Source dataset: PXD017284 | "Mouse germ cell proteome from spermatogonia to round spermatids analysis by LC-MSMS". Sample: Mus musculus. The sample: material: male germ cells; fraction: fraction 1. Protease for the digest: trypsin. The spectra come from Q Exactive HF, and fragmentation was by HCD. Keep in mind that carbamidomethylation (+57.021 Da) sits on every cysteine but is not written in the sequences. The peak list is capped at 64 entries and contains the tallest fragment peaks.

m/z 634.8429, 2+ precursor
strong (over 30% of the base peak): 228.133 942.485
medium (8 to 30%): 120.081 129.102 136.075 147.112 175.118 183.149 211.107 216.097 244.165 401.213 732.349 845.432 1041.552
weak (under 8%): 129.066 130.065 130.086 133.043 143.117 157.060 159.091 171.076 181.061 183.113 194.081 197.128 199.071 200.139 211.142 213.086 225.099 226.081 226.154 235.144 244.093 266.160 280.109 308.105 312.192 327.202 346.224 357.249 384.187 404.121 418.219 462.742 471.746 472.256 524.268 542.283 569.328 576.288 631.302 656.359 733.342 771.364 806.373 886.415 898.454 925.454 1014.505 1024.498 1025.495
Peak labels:
175.118 y_1 +R
401.213 y_3 +PE
631.302 y_5 +TE
732.349 y_6 +T
845.432 y_7 +I
942.485 y_8 +P
471.746 y_8++
1041.552 y_9 +V
228.133 b_2 +VQ
327.202 b_3 +V
384.187 y_3-NH3
925.454 y_8-NH3
462.742 y_8-H2O++
211.107 b_2-NH3
200.139 a_2
183.149 int(PI-CO)
197.128 int(VP)
211.142 int(PI)
312.192 int(PIT)
542.283 int(PITTE)
Sequence: VQVPITTEPER
Reliability: high
Next best: none in contention
Molecular formula: C55H93N15O19; Order not shown by the fragments: V1-Q2, T7-E8, P9-E10